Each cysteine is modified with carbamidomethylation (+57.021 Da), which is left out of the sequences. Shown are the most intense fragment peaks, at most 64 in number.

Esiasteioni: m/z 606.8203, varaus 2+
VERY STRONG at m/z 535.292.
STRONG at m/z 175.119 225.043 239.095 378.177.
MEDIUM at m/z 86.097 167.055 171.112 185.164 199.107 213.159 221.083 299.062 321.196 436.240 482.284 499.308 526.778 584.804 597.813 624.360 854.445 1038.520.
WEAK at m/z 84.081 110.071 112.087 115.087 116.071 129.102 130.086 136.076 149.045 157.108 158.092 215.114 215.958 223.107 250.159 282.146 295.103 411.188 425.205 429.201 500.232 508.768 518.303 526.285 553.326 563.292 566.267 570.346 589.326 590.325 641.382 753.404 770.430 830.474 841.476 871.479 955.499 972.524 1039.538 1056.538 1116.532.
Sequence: [+42.0106]-TPTTEAAPARR
Estimated confidence: 99%
Other possibilities: none close
Modified residues: acetylation on the N-terminus
Elemental formula: C50H85N17O18
Precursor mass error: +0.2 ppm
Bond coverage: 8 of 10
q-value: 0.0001
From protein: Membrane protein (FRAAL3808, Q0RJ62)
Residues: 2-12
Precursor neutral mass: 1211.626 Da
Order not fixed by the main ion series: P8-R10
Peak assignments: {"112.087": "R-NH3 immonium", "116.071": "a1+", "157.108": "y1-H2O+", "158.092": "y1-NH3+", "171.112": "int(PT-CO)", "175.119": "y1+", "199.107": "int(PT)", "223.107": "b2-H2O+", "321.196": "y6++", "425.205": "b4-H2O+", "429.201": "int(PTTE)", "436.240": "y8++", "482.284": "y4-NH3+", "499.308": "y4+", "526.285": "y10-H2O++", "526.778": "y10-NH3++", "535.292": "y10++", "553.326": "y5-NH3+", "570.346": "y5+", "597.813": "p-H2O++", "624.360": "y6-NH3+", "641.382": "y6+", "753.404": "y7-NH3+", "770.430": "y7+", "854.445": "y8-NH3+", "871.479": "y8+", "955.499": "y9-NH3+", "972.524": "y9+", "1038.520": "b10+"}

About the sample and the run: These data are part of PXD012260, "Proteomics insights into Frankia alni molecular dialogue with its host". Material from Frankia alni ACN14a was analysed. Proteins briefly run into SDS-PAGE, excised as a single band, trypsin-digested; peptides analysed by nanoLC-MS/MS on a Q Exactive HF. Experimental condition: strain: ACN14a. Proteins were digested with trypsin.